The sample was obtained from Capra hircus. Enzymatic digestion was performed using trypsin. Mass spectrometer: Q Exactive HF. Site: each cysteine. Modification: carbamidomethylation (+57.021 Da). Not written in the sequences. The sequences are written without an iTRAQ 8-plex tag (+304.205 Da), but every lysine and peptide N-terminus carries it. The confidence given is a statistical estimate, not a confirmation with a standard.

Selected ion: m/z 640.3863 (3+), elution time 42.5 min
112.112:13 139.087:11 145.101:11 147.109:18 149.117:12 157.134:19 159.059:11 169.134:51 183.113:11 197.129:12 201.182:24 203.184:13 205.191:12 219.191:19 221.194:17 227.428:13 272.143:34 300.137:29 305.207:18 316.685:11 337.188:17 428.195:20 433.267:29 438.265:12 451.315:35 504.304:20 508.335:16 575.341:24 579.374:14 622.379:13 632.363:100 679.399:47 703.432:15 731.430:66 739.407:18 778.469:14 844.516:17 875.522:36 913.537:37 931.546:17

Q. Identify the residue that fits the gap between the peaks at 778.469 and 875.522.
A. Peak-to-peak difference 97.053; matches proline (P), residue mass 97.053.

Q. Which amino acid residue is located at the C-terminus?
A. Lysine, symbol K.

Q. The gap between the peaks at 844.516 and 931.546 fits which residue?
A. The gap amounts to 87.030; the matching residue is serine (S) at residue mass 87.032.

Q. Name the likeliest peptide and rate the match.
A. QAAGVISLPVGGNK (near certain, 99%)

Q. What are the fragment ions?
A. 451.315 y1+ +K, 622.379 y3+ +GN, 679.399 y4+ +G, 778.469 y5+ +V, 875.522 y6+ +P, 438.265 y6++, 433.267 b1+ +Q, 504.304 b2+ +A, 575.341 b3+ +A, 632.363 b4+ +G, 731.430 b5+ +V, 844.516 b6+ +I, 931.546 b7+ +S, 913.537 b7-H2O+, 703.432 a5+, 169.134 internal-PV-CO, 197.129 internal-PV

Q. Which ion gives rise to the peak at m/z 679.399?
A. For m/z 679.399, the assignment is y4+: the last 4 residues (GGNK), charge 1+.

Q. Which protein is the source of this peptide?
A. RNA-binding protein 15 (RBM15, A0A8C2RSJ6), residues 956 to 969.

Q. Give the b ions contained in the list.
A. b1, b2, b3, b4, b5, b6 and b7.

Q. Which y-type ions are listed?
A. y1, y3, y4, y5 and y6.